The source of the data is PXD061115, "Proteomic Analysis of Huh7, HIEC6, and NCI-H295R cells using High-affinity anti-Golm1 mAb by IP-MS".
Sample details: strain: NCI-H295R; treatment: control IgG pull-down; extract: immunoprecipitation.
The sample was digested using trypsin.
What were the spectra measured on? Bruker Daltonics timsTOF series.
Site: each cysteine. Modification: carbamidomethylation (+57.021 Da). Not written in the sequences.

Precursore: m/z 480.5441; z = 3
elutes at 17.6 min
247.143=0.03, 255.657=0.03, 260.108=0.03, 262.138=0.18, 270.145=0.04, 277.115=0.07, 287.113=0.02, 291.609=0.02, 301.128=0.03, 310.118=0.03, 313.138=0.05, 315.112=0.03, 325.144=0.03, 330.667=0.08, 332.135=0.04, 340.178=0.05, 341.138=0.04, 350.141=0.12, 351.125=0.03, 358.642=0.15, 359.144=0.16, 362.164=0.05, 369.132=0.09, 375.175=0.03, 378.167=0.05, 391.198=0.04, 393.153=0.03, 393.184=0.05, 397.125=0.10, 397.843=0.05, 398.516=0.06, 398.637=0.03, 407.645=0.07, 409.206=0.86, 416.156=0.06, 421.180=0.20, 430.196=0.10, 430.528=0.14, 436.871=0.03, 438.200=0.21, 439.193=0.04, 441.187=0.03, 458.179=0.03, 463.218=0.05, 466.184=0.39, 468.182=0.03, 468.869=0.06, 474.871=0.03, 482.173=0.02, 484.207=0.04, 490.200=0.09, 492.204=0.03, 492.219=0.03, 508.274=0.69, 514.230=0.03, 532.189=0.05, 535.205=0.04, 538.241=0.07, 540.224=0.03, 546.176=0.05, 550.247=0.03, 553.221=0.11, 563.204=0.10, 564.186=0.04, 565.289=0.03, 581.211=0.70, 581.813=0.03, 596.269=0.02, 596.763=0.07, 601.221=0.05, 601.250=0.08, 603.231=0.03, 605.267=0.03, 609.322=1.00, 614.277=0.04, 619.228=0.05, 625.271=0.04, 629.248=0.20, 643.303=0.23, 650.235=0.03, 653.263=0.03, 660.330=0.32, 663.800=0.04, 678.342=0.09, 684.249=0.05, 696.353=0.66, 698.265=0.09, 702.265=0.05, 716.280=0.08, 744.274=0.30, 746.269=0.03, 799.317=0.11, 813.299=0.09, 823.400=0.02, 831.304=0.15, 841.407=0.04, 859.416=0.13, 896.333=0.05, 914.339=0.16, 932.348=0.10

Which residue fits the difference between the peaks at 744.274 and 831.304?
The gap equals 87.030 and corresponds to serine (S), which has a residue mass of 87.032.

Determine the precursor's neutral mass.
Evaluating 3 × (m/z − 1.00728) gives 1438.610 Da.

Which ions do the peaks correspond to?
y2 +DK 262.138
y3 +F 409.206
y4 +V 508.274
y5 +T 609.322
y6 +S 696.353
y7 +Y 859.416
y10 2+ +HAC 614.277
b3 +DPH 350.141
b4 +A 421.180
b5 +C 581.211
b6 +Y 744.274
b7 +S 831.304
b7 2+ 416.156
b8 +T 932.348
y3-H2O 391.198
y6-H2O 678.342
y7-H2O 841.407
y10-H2O 2+ 605.267
b3-H2O 332.135
b5-H2O 563.204
b7-H2O 813.299
b8-H2O 914.339
a4 393.184
a6 716.280
p-NH3 3+ 474.871
internal VF 247.143
internal HAC 369.132
internal TVFD 463.218
internal PHAC 466.184
internal PHACY 629.248

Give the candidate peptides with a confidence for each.
DPHACYSTVFDK
P(correct): 99%

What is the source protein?
Albumin (ALB, P02769, Bos taurus), residues 388 to 399.

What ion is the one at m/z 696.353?
Ion: y6. m/z: 696.353. Corresponds to the last 6 residues (STVFDK), charge 1+.